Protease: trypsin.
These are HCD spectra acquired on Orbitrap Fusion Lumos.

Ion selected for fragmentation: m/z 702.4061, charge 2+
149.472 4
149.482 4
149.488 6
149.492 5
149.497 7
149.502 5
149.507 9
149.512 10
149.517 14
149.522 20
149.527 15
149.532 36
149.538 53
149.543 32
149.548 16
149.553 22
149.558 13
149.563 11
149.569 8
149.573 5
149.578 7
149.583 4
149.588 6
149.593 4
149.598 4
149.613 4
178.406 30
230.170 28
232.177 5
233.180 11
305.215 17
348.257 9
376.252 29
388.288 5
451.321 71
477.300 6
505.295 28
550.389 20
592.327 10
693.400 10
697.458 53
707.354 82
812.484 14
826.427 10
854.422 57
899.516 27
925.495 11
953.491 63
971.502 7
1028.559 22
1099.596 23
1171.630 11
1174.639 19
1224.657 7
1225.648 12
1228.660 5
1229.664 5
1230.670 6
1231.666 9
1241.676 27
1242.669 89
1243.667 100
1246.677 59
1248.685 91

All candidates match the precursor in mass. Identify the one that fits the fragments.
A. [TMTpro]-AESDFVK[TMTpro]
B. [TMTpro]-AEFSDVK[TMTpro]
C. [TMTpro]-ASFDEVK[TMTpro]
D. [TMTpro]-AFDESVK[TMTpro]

Which one? A, [TMTpro]-AESDFVK[TMTpro]. For the b and y ions, the match counts are 12 for A, 8 for B, 6 for C and 6 for D.

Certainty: secure
Identified fragments: 305.22 -> whole tag, 348.26 -> a1, 376.25 -> b1, 451.32 -> y1, 477.30 -> a2, 505.30 -> b2, 550.39 -> y2, 592.33 -> b3, 693.40 -> prec-H2O 2+, 697.46 -> y3, 707.35 -> b4, 812.48 -> y4, 826.43 -> a5, 854.42 -> b5, 899.52 -> y5, 925.50 -> a6, 953.49 -> b6, 1028.56 -> y6